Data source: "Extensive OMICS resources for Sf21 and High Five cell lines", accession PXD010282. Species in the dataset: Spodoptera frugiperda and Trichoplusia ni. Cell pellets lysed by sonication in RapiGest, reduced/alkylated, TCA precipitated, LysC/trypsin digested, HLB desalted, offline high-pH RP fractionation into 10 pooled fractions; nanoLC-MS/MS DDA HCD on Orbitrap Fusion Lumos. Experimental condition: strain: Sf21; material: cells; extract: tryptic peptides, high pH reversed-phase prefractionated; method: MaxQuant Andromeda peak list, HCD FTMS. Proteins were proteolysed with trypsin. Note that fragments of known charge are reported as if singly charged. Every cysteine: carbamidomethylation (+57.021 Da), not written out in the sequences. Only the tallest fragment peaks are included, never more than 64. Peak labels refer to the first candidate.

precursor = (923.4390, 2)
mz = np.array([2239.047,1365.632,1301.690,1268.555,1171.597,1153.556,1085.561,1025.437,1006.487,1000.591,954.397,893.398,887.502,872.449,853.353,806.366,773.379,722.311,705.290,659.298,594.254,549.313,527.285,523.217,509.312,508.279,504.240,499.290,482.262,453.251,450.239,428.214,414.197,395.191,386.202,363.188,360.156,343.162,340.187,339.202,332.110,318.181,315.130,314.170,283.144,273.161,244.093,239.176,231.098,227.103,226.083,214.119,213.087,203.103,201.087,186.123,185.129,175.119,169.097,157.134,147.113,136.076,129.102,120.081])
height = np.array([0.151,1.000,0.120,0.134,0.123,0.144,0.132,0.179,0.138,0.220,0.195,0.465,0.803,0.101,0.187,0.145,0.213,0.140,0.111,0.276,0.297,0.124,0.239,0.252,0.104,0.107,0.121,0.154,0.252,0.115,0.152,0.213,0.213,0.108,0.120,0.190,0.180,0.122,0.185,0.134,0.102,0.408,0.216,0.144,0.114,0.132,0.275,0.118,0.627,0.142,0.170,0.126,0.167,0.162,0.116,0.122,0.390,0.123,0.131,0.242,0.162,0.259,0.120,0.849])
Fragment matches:
- 120.081: imm(F)
- 136.076: imm(Y)
- 175.119: y1
- 318.181: b3
- 360.156: int. PDF
- 523.217: int. FYPD
- 659.298: y5
- 806.366: y6
- 893.398: y7
- 1006.487: y8
- 1153.556: y9
- 1365.632: y11
Match: LGFYPDFISFPEEER
How sure: 0.99
Precursor error: +0.7 ppm
Intensity explained: 31%
Bonds covered: 8 of 14